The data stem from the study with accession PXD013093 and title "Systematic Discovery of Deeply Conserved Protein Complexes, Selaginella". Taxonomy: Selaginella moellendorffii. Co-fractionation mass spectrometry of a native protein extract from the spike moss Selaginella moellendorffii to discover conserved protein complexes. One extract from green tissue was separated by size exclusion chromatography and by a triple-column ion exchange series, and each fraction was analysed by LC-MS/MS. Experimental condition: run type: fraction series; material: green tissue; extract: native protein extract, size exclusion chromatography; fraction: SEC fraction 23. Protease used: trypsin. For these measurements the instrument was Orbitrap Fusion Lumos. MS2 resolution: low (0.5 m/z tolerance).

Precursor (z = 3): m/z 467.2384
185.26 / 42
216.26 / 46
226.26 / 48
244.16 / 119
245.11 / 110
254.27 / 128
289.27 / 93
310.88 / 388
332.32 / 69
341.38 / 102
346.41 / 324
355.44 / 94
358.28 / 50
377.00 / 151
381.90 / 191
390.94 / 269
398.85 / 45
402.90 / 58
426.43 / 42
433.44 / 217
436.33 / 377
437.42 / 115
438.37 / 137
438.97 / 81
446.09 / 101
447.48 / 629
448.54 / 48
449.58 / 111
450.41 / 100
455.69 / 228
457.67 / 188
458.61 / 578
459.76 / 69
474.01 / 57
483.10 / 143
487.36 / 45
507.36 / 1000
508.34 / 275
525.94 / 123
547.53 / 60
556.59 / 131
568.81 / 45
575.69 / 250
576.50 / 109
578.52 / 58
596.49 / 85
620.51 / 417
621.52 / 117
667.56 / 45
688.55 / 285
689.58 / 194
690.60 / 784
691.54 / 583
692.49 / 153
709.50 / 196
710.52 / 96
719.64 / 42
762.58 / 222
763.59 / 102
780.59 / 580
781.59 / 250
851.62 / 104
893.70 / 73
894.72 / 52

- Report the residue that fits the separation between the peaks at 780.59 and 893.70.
  Gap 113.11: leucine or isoleucine (L/I), residue mass 113.08.

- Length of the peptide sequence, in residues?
  Peptide length = 12 residues.

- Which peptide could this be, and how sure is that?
  ETHEVIAIAM(+15.99)NR
Estimated confidence: firm

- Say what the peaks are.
  y2 289.27, y3 436.33, y4 507.36, y4^2 254.27, y5 620.51, y5^2 310.88, y6^2 346.41, y7^2 402.90, b5 596.49, b6 709.50, b6^2 355.44, b7 780.59, b8 893.70, b8^2 447.48, b9^2 483.10, b10^2 556.59, b7-H2O^2 381.90, b8-H2O^2 438.37, b9-H2O^2 474.01, b10-H2O^2 547.53, b7^2 or y10^3 390.94, y3 isotope 437.42, y4 isotope 508.34, y5 isotope 621.52, b6 isotope 710.52, b7 isotope 781.59, b8 isotope 894.72

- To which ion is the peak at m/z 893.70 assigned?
  m/z 893.70 = b8; the first 8 residues (ETHEVIAI), charge 1+.

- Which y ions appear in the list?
  y2, y3, y4, y5, y6 and y7.

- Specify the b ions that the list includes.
  b5, b6, b7, b8, b9 and b10.